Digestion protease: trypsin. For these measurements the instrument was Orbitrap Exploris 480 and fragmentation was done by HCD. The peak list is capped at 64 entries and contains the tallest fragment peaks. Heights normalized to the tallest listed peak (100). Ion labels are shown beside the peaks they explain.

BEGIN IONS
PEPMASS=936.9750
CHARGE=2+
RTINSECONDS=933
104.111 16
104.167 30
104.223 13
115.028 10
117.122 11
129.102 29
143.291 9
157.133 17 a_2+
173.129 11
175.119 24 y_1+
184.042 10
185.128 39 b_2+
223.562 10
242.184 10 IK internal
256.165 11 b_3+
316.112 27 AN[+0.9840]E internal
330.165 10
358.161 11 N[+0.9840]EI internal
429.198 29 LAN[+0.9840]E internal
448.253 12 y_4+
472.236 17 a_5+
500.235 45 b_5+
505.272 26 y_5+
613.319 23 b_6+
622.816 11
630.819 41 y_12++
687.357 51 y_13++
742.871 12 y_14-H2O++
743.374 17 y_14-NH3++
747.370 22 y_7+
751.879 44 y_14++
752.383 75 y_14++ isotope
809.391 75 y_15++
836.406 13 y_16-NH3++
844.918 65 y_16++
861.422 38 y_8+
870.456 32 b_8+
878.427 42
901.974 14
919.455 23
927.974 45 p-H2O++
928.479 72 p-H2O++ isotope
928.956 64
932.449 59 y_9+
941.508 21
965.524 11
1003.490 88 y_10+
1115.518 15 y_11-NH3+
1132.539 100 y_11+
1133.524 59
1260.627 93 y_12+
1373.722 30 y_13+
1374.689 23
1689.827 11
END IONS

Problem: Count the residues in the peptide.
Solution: 18 amino acid residues.

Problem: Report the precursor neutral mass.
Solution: 1871.935 Da, the result of (m/z minus 1.00728) times 2.

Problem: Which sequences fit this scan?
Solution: ALAN[+0.9840]EIKEAANNQGSSVR
Match confidence: secure
Other possibilities: none in contention

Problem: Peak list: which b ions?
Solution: b2, b3, b5, b6 and b8.

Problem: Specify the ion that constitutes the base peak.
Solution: m/z 1132.539 is due to y_11+, that is, the last 11 residues (EAANNQGSSVR), charge 1+.

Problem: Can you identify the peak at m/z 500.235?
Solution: m/z 500.235 represents b_5+, namely the first 5 residues (ALANE), charge 1+.

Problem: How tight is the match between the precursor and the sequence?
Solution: A theoretical m/z of 936.9741 puts the error at +0.9 ppm.